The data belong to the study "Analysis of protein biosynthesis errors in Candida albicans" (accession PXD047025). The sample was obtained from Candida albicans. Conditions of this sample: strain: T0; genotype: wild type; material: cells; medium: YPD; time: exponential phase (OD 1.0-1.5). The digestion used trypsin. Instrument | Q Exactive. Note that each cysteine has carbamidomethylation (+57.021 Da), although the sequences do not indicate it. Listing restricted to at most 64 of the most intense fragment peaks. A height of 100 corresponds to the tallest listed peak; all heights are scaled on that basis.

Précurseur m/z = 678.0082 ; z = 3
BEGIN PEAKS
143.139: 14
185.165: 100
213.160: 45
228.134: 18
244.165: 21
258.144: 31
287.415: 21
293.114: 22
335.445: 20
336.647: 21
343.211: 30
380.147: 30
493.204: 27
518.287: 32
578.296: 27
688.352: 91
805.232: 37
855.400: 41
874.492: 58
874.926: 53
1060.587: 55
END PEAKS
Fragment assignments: {"688.352": "y6", "874.926": "y16 2+", "213.160": "b2 +IV", "185.165": "a2", "258.144": "int VAS"}
Sequences that fit:
1) IVASGELKDSETNPSKDEL 60%
2) something else 40%